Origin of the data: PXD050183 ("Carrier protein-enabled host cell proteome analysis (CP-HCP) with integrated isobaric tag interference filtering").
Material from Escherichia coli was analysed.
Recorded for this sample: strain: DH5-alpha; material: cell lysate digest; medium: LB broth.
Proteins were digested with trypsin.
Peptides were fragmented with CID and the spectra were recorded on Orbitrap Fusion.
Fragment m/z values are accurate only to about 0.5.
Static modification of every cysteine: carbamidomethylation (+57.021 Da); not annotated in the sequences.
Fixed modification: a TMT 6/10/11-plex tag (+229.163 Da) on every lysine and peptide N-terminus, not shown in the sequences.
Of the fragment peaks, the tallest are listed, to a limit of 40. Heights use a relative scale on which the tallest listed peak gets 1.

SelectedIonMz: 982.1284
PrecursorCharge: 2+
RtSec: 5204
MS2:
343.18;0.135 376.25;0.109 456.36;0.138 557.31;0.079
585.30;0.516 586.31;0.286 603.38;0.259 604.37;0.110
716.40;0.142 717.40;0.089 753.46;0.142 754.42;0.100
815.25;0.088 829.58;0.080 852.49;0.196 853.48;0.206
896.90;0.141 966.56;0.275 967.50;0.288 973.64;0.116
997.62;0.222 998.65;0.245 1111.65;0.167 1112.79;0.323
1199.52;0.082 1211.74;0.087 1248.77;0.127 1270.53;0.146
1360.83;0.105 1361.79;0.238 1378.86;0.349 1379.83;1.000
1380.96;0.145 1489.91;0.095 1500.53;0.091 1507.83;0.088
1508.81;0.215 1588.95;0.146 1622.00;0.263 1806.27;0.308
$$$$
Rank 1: IIEPAVNPALIGAVK
Est. probability: 99%
Lower-ranked matches: none
Molecular formula: C86[13C]8H161N19[15N]2O23; Monoisotopic mass: 1962.2283 Da; Mass error: +7.1 ppm; Matched intensity: 43%; Bonds covered: 10 of 14; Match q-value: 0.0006; Taxon: Escherichia coli; Measured neutral mass: 1962.242 Da; Residues whose order the peaks leave open: P4-A5, P8-A9, G12-V14
Peak labels:
b1	343.18
y1	376.25
b2	456.36
a3	557.31
b3	585.30
y4	603.38
y4 isotope	604.37
y5	716.40
b5	753.46
y6	829.58
b6	852.49
b7	966.56
y8	997.62
y9	1111.65
b11	1360.83
y12-NH3	1361.79
y12	1378.86
y13-H2O	1489.91
y13	1507.83